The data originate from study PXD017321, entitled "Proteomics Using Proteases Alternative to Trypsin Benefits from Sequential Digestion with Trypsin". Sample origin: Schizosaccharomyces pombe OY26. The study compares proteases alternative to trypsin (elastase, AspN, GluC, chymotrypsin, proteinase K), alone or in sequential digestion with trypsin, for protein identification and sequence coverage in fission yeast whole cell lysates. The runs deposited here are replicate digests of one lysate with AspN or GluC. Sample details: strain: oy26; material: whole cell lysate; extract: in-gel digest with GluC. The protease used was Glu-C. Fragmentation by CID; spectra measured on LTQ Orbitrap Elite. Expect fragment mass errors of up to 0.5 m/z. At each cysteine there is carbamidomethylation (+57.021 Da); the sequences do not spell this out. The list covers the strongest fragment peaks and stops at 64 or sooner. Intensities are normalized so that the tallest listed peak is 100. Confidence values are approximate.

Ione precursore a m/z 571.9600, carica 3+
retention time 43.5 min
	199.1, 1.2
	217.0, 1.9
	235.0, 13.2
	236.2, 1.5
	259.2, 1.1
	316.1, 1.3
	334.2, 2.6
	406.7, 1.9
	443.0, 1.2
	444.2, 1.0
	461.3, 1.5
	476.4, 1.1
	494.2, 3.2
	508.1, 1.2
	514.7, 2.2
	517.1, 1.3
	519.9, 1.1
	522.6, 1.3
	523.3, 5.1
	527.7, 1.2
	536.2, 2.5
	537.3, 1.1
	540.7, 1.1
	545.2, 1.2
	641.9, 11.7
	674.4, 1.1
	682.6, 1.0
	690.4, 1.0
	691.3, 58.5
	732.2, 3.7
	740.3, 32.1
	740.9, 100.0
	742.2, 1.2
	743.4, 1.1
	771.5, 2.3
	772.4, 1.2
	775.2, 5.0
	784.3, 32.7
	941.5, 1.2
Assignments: {"235.0": "y2 +SE", "334.2": "y3 +V", "691.3": "b13++", "740.3": "b14++ +V", "494.2": "b14+++", "784.3": "b15++ +S", "523.3": "b15+++", "536.2": "b5-H2O", "775.2": "b15-H2O++", "537.3": "b5-H2O iso1"}
Shortlist: {"KKPAEEQPTSNAVVSE": "strong, 90%"}
Modified residues: none; Chemical formula: C72H120N20O28; Theoretical neutral mass: 1712.8581 Da; Mass error: +0.0 ppm; Matched intensity: 51%; Backbone bonds with an ion: 3 of 15; Observed mass: 1712.858 Da; Order not shown by the fragments: K1-V13